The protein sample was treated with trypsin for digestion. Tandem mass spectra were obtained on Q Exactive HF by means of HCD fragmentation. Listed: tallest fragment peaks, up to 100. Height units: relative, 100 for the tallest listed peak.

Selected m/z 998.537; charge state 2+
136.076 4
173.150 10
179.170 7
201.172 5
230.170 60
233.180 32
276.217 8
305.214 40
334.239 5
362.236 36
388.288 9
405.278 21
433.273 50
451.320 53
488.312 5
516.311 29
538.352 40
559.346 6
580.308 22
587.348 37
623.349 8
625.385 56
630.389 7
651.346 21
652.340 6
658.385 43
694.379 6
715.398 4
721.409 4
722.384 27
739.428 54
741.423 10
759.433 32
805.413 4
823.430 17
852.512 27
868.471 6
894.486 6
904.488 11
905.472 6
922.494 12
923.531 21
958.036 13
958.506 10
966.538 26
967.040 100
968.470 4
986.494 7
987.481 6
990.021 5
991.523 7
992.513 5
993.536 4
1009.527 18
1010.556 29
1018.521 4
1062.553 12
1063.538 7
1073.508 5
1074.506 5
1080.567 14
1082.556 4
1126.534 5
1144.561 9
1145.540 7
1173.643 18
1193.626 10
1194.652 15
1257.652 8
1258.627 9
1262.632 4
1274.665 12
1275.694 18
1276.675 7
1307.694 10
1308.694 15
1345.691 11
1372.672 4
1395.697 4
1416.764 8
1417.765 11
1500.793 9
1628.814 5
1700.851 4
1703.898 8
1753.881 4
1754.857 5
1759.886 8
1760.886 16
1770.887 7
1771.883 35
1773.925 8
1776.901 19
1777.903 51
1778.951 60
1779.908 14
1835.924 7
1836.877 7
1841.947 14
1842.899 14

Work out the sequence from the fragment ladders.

A precursor at m/z 998.537 with charge 2+ means a neutral mass of 1995.059 Da.

y ladder as read from the C-terminus, with water plus a proton (19.018) as the base:
y1 451.320: +432.302 = K(+304.21)
y2 538.352: +87.032 = S
y3 625.385: +87.033 = S
y4 739.428: +114.043 = N
y5 852.512: +113.084 = L/I
y 1173.643: +321.131 = a gap (residues unknown)
y 1416.764: +243.121 = a mass that would fit R + S
From: last y ion; to: whole peptide (MH+); difference: 579.30 = a mass that would fit M(+15.99) + Q, after taking off the terminal +304.21

Take a proton (1.007) as the start and read the b series from the N-terminus:
b1 362.236: +361.229 = G with the terminal +304.21
b2 433.273: +71.037 = A
b3 580.308: +147.035 = M(+15.99)
b4 651.346: +71.038 = A
b5 722.384: +71.038 = A
b6 823.430: +101.046 = T
b7 986.494: +163.064 = Y
b9 1144.561: +158.067 = a mass that would fit A + S, or G + T
b10 1257.652: +113.091 = L/I

Together the steps give [TMTpro]-GAM[Oxidation]AATY{158.067}LNSSK[TMTpro], with each open stretch written as its mass. Each L may be isoleucine.

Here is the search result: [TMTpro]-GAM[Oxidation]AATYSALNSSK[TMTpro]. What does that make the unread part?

SA accounts for the 158.067 gap (calc. 158.069).
Whole peptide: calculated 1995.059 Da, measured 1995.059.

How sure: very strong
What each peak is:
| m/z | ion |
|---|---|
| 136.076 | imm. Y |
| 305.214 | cleaved tag |
| 334.239 | a1 |
| 362.236 | b1 |
| 405.278 | a2 |
| 433.273 | b2 |
| 451.320 | y1 |
| 516.311 | b3-CH4SO |
| 538.352 | y2 |
| 580.308 | b3 |
| 587.348 | b4-CH4SO |
| 623.349 | a4 |
| 625.385 | y3 |
| 651.346 | b4 |
| 658.385 | b5-CH4SO |
| 722.384 | b5 |
| 739.428 | y4 |
| 759.433 | b6-CH4SO |
| 805.413 | b6-H2O |
| 823.430 | b6 |
| 852.512 | y5 |
| 922.494 | b7-CH4SO |
| 966.538 | precursor-CH4SO++ |
| 986.494 | b7 |
| 990.021 | precursor-NH3++ |
| 1009.527 | b8-CH4SO |
| 1080.567 | b9-CH4SO |
| 1144.561 | b9 |
| 1173.643 | y8 |
| 1257.652 | b10 |
| 1307.694 | b11-CH4SO |
| 1308.694 | b11-CH4SO 13C |
| 1416.764 | y11 |
| 1417.765 | y11 13C |